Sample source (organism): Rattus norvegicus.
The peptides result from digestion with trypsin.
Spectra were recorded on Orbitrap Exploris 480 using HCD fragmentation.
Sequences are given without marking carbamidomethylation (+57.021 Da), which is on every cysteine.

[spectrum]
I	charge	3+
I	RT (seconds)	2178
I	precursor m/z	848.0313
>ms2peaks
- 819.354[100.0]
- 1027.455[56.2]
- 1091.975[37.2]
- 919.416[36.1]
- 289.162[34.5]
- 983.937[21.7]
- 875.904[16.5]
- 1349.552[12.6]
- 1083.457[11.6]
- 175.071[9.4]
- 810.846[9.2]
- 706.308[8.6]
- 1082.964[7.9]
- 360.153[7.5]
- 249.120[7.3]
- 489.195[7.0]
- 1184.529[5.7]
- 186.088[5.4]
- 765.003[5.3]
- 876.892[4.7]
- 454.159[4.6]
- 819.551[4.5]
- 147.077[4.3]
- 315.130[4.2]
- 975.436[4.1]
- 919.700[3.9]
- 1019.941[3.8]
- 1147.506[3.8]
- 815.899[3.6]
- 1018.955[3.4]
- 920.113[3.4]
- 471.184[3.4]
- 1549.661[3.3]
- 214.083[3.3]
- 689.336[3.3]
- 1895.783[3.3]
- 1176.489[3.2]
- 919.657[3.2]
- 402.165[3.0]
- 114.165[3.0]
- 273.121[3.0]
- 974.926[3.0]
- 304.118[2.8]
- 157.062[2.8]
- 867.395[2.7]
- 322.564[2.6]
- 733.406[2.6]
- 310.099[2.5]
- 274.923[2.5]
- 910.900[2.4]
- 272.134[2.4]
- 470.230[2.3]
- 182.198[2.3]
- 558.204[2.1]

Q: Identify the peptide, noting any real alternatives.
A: SSGQESESIPEYTAEEEREDNR - secure

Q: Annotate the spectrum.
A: 289.162 = y2, 689.336 = y5, 1147.506 = y9, 706.308 = y11++, 819.354 = y13++, 875.904 = y14++, 919.416 = y15++, 983.937 = y16++, 1027.455 = y17++, 1091.975 = y18++, 1184.529 = y20++, 175.071 = b2, 360.153 = b4, 489.195 = b5, 272.134 = y2-NH3, 810.846 = y13-NH3++, 867.395 = y14-NH3++, 910.900 = y15-NH3++, 974.926 = y16-H2O++, 975.436 = y16-NH3++, 1082.964 = y18-H2O++, 1083.457 = y18-NH3++, 157.062 = b2-H2O, 214.083 = b3-H2O, 471.184 = b5-H2O, 147.077 = a2, 186.088 = GQ internal, 273.121 = SGQ internal, 315.130 = GQE internal, 402.165 = SGQE internal

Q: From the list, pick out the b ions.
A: b2, b4 and b5.

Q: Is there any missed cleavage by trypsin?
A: 1, C-terminal to R18.

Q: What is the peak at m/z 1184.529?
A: At m/z 1184.529 the ion is y20++, which denotes the last 20 residues (GQESESIPEYTAEEEREDNR), charge 2+.